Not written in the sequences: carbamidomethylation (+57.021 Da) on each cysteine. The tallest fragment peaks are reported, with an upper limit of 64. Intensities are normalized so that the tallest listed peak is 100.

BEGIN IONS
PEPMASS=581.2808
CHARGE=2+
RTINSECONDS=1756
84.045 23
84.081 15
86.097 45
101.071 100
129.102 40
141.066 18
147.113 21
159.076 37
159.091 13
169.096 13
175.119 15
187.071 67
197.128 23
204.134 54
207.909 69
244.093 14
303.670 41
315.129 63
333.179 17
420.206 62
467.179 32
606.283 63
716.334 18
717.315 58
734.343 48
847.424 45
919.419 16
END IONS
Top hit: ADQIQWSEGK
Conf.: near certain, 99%
Other contenders: nothing close
Formula: C50H76N14O18
Theoretical neutral mass: 1160.5462 Da
Mass error: +0.7 ppm
Intensity explained: 78%
Bond coverage: 8 of 9
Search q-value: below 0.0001
Observed mass: 1160.547 Da
Peak annotations: 101.07 imm(Q), 187.07 b2, 315.13 b3, 606.28 y5, 420.21 y4, 717.32 y6-NH3, 204.13 y2, 734.34 y6, 86.10 imm(L/I), 847.42 y7, 129.10 y1-H2O, 159.08 a2, 84.05 imm(E-H2O), 147.11 y1, 716.33 y6-H2O, 333.18 y3, 84.08 imm(K-NH3), 244.09 int(DQ), 159.09 imm(W)

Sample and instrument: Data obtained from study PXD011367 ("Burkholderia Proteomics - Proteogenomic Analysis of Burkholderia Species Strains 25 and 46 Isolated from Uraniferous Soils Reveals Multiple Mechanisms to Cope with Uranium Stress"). The sample was taken from Burkholderia sp. H5.7(2011). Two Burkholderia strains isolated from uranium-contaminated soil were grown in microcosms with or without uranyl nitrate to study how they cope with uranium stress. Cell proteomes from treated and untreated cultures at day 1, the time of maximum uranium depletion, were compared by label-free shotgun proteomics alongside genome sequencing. The sample: strain: SRS-46; genome: SAMN08567954; material: cells; treatment: untreated (no uranium); dose: 0 µM uranium; time: 1 day; medium: 4 M medium with 0.04% yeast extract. Protease used: trypsin. Acquisition instrument: Q Exactive.